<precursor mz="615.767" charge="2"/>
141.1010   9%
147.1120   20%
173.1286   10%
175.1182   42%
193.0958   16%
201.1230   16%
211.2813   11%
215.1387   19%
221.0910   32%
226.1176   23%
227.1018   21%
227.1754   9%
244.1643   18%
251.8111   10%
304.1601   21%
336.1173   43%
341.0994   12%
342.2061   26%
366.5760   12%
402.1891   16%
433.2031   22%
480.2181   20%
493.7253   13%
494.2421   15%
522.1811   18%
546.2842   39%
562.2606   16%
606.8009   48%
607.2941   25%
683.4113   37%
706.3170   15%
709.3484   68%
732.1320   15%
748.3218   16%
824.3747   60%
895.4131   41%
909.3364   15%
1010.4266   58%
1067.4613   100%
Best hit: YGDADYLEER
Estimated confidence: 0.99
Alternatives: none
Modified residues: none
Elemental formula: C53H75N13O21
Intensity explained: 49%
Bond coverage: 9 of 9
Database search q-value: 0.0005
Neutral mass: 1229.519 Da
Stretches of unproven order: none
Interpreted peaks: 1067.4613 = y9 | 709.3484 = y5 | 824.3747 = y6 | 336.1173 = b3 | 175.1182 = y1 | 895.4131 = y7 | 546.2842 = y4 | 221.0910 = b2 | 433.2031 = y3 | 304.1601 = y2 | 522.1811 = b5 | 193.0958 = a2

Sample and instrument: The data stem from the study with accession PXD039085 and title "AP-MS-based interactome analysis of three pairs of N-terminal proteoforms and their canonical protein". The sample material stems from Homo sapiens. The sample: strain: HEK293T; material: cells (anti-FLAG pull-down from lysate); treatment: bait PAIP1-FLAG canonical (full-length). The peptides come from proteins digested with trypsin. The measurements used Q Exactive HF as the mass spectrometer and HCD for fragmentation.